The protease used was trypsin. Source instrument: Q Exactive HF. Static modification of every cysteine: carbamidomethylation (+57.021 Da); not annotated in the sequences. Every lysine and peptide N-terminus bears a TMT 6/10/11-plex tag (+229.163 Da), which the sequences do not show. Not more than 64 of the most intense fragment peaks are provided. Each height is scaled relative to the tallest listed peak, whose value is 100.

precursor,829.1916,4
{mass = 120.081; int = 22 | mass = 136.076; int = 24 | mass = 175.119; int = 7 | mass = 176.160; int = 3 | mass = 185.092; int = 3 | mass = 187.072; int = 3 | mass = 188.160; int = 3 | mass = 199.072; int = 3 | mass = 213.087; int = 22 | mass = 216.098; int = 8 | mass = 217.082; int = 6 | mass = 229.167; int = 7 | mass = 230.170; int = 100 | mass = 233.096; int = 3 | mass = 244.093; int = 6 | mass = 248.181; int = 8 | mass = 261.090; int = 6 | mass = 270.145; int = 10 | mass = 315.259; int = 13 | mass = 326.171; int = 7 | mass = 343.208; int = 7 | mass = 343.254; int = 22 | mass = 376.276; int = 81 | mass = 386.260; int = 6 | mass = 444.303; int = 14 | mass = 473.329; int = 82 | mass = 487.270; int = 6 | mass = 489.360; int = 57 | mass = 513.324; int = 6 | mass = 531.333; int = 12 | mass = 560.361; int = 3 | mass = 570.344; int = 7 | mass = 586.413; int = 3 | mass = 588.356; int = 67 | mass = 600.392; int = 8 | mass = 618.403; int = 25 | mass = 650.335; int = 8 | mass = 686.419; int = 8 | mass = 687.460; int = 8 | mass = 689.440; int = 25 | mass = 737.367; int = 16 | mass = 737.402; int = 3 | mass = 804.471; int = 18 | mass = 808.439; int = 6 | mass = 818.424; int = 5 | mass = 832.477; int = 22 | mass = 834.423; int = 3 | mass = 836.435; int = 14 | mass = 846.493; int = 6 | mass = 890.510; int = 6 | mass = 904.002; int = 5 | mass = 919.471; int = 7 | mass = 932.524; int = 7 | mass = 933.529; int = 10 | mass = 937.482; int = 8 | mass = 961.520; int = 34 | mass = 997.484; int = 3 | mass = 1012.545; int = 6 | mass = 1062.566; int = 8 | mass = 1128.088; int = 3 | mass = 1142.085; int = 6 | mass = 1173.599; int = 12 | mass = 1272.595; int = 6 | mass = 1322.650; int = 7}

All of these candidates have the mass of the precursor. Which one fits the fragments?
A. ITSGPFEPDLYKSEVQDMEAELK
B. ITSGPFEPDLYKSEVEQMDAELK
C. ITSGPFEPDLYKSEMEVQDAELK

ITSGPFEPDLYKSEMEVQDAELK, choice C.

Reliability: very strong, 99%
Ion assignments:
* 120.08 = imm(F)
* 136.08 = imm(Y)
* 185.09 = internal PD-CO
* 187.07 = internal DA
* 199.07 = internal SE-H2O
* 213.09 = internal PD
* 216.10 = internal QD-CO
* 217.08 = internal SE
* 230.17 = cleaved tag
* 233.10 = internal EM-CO
* 244.09 = internal QD
* 261.09 = internal EM
* 315.26 = a(1)
* 326.17 = internal PDL
* 343.25 = b(1)
* 376.28 = y(1)
* 444.30 = b(2)
* 489.36 = y(2)
* 513.32 = b(3)-H2O
* 531.33 = b(3)
* 560.36 = a(4)
* 570.34 = b(4)-H2O
* 588.36 = b(4)
* 600.39 = y(3)-H2O
* 618.40 = y(3)
* 689.44 = y(4)
* 737.40 = internal YKSE
* 804.47 = y(5)
* 832.48 = b(6)
* 846.49 = internal PDLYK
* 904.00 = b(12)(2+)
* 932.52 = y(6)
* 933.53 = a(7)
* 961.52 = b(7)
* 1062.57 = y(14)-NH3(2+)
* 1142.09 = b(16)(2+)
* 1173.60 = b(9)